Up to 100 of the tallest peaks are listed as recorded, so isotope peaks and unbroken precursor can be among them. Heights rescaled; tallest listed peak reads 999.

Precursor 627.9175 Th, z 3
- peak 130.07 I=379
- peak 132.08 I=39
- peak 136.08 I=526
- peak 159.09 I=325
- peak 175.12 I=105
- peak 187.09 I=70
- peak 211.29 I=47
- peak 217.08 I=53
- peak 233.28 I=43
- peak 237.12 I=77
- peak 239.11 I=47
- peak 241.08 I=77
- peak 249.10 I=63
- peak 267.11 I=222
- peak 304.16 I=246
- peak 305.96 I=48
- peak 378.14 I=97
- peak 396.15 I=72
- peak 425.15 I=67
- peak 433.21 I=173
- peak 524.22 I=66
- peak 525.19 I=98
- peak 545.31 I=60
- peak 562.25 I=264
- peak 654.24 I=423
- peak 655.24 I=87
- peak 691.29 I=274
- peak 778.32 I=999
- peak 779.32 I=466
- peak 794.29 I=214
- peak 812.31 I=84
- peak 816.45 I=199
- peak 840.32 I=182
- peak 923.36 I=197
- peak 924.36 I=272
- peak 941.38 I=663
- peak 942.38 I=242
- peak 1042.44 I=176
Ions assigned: 136.08 (Imm-Y); 159.09 (Imm-W); 175.12 (y1); 217.08 (int SE); 239.11 (a2); 249.10 (b2-H2O); 267.11 (b2); 304.16 (y2); 378.14 (b3-H2O); 396.15 (b3); 433.21 (y3); 525.19 (b4); 562.25 (y4); 654.24 (b5); 655.24 (b5 isotope); 691.29 (y5); 778.32 (y6); 779.32 (y6 isotope); 840.32 (b6); 923.36 (b7-H2O); 924.36 (y7-NH3); 941.38 (y7); 942.38 (y7 isotope); 1042.44 (y8)
Likeliest peptide: HEEEEWTYSEEEER
P(correct): 0.99
Chemical formula: C79H108N20O34
Bonds covered: 12 of 13
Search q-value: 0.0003
Measured neutral mass: 1880.731 Da

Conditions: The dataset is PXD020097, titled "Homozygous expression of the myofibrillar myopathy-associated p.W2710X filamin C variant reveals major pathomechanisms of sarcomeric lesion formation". The sample material stems from Mus musculus. The sample: material: soleus muscle fiber sarcoplasm, laser-microdissected; extract: tryptic digest. For digestion, trypsin was used. Instrument: Q Exactive.